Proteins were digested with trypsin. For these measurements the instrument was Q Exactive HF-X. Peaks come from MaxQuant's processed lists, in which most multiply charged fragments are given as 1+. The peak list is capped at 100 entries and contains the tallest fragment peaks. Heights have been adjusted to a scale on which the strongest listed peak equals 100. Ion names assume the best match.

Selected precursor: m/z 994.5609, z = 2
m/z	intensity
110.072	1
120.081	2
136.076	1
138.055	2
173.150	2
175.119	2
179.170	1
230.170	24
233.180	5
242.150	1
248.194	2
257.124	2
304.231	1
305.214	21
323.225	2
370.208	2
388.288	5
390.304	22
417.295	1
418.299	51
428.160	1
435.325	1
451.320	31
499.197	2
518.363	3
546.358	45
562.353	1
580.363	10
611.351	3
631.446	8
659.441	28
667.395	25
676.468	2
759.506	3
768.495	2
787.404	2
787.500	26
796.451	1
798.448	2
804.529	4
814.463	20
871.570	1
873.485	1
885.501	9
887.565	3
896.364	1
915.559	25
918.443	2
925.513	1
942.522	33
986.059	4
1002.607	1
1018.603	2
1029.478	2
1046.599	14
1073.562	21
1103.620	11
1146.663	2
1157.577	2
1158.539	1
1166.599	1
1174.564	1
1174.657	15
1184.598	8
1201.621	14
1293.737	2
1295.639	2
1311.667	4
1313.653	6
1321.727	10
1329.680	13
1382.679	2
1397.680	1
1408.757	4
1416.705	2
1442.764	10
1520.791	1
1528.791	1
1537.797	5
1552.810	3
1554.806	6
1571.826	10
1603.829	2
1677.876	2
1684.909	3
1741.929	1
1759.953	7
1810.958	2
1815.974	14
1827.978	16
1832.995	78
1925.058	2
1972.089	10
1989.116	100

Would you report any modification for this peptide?
Yes. What should be reported: a TMTpro tag on the N-terminus and a TMTpro tag on K12.

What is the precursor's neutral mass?
1987.107 Da, which is the difference m/z − 1.00728 multiplied by 2.

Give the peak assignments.
451.320 = y1 +K(tmtpro) | 580.363 = y2 +E | 667.395 = y3 +S | 814.463 = y4 +F | 885.501 = y5 +A | 942.522 = y6 +G | 1073.562 = y7 +M | 1201.621 = y8 +Q | 1329.680 = y9 +Q | 1442.764 = y10 +I | 418.299 = b1 +(tmtpro)-I | 546.358 = b2 +Q | 659.441 = b3 +I | 787.500 = b4 +Q | 915.559 = b5 +Q | 1046.599 = b6 +M | 1103.620 = b7 +G | 1174.657 = b8 +A | 1321.727 = b9 +F | 1408.757 = b10 +S | 1537.797 = b11 +E | 562.353 = y2-H2O | 796.451 = y4-H2O | 1184.598 = y8-NH3 | 1311.667 = y9-H2O | 1552.810 = y11-H2O | 390.304 = a1 | 518.363 = a2 | 631.446 = a3 | 759.506 = a4 | 887.565 = a5 | 1018.603 = a6 | 1146.663 = a8 | 1293.737 = a9 | 242.150 = int(QI) | 257.124 = int(QQ) | 370.208 = int(QIQ) | 120.081 = immonium F | 305.214 = intact tag

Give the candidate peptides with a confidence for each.
(tmtpro)-IQIQQMGAFSEK(tmtpro), probability 99%

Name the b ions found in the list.
b1, b2, b3, b4, b5, b6, b7, b8, b9, b10 and b11.

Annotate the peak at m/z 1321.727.
m/z 1321.727 is due to b9, that is, the first 9 residues (IQIQQMGAF), charge 1+.